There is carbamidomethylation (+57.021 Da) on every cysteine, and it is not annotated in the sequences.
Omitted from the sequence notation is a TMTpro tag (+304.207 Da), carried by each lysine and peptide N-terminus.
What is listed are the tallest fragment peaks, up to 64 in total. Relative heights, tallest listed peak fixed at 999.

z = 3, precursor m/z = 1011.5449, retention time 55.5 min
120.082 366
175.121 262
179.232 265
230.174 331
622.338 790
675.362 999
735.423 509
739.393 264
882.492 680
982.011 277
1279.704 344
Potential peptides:
  TTDIFQTVDLWEGKDMAAVQR, fairly confident, 90%
PTMs: only the fixed ones; Formula: C122[13C]14H216N30[15N]4O41S; Theoretical neutral mass: 3031.5934 Da; Precursor mass error: +6.4 ppm; Intensity explained: 78%; Backbone bonds with an ion: 6 of 20; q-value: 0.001; Order not shown by the fragments: T1-D3, Q6-E12, G13-D15, M16-Q20
Assigned peaks: y6 = 675.362 | b3 = 622.338 | b5 = 882.492 | b4 = 735.423 | imm. F = 120.082 | y9 = 1279.704 | y1 = 175.121

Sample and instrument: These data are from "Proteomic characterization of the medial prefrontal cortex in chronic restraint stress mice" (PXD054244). The sample was sourced from Mus musculus. Sample conditions: material: medial prefrontal cortex. The protein sample was treated with trypsin for digestion. The mass spectrometer was Orbitrap Fusion Lumos.